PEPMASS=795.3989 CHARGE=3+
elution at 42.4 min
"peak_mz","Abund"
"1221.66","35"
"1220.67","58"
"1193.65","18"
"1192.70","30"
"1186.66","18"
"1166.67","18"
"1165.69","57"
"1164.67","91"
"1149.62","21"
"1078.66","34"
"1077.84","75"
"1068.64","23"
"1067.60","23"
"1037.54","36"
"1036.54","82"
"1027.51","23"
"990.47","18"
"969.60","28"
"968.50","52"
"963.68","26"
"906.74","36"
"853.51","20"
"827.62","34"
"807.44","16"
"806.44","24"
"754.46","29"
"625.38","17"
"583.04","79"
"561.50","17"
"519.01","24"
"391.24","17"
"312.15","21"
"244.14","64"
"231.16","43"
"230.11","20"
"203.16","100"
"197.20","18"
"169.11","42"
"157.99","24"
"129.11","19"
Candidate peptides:
1) MVTGALGTPADLAPVDVEFSFPK + a sodium ion in place of a proton (+21.982 Da) (site open)	90%
Protein's organism: Mus musculus
What each peak is:
244.14: y2
391.24: y3
625.38: y5
754.46: y6
853.51: y7
968.50: y8
1067.60: y9
1164.67: y10
583.04: y10^2
827.62: y15^2
906.74: y17^2
1027.51: y20^2
1077.84: y21^2
231.16: b2
1036.54: b11
519.01: b11^2
1149.62: b12
1220.67: b13
129.11: y1-H2O
1068.64: y21-H2O^2
203.16: a2
969.60: y8 iso1
1037.54: b11 iso1
1165.69: y10 iso1
1221.66: b13 iso1

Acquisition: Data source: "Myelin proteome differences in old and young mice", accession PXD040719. The sample was sourced from Mus musculus. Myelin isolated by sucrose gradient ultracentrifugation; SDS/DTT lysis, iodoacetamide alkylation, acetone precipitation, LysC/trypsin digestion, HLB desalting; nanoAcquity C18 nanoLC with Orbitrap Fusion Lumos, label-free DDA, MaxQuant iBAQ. Conditions of this sample: strain: C57BL/6J; material: sciatic nerve myelin fraction (pooled nerves); extract: myelin isolated by sucrose gradient ultracentrifugation. The enzyme used for digestion was trypsin. Instrument: Orbitrap Fusion Lumos, HCD. Fragment tolerance: 0.5 m/z.